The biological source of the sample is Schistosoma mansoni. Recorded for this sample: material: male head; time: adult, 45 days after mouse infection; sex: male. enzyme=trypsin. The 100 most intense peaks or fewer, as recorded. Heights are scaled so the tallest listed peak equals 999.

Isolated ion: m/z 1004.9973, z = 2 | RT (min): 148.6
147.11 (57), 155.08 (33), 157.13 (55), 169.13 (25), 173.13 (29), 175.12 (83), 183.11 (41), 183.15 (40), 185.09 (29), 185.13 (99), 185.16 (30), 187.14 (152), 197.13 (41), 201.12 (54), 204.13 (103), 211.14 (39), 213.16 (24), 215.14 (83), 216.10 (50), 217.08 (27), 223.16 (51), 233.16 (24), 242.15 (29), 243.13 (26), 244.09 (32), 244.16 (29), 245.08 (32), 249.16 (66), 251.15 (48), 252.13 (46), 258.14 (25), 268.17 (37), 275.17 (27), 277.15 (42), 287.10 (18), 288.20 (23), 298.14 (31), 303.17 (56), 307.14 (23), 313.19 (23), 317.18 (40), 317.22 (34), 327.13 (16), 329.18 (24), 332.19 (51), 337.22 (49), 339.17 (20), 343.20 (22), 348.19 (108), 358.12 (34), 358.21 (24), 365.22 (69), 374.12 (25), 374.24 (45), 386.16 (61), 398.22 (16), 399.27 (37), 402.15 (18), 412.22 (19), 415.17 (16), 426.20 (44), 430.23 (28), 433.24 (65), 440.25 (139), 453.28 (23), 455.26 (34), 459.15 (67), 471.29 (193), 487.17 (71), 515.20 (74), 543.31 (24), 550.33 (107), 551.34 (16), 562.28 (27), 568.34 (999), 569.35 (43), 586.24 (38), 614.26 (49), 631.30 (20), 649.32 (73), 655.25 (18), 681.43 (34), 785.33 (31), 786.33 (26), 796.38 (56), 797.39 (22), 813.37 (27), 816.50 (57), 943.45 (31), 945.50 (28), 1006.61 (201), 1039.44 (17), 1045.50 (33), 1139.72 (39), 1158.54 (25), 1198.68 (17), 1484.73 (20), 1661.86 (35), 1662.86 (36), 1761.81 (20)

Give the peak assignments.
- y1+, 147.11
- a2+, 157.13
- b2+, 185.13
- y2+, 204.13
- internal-PPG, 252.13
- internal-PGI, 268.17
- y3+, 317.22
- b3+, 348.19
- internal-IPPG, 365.22
- y4+, 374.24
- y5+, 471.29
- y6+, 568.34
- y6+ M+1, 569.35
- y7+, 681.43

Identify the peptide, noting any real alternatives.
ALYLSDNDFEC(+57.02)IPPGIGK
How sure: highly likely
Competing matches: none close

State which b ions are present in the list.
b2 and b3.

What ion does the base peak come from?
m/z 568.34, ion y6+, the last 6 residues (PPGIGK), charge 1+.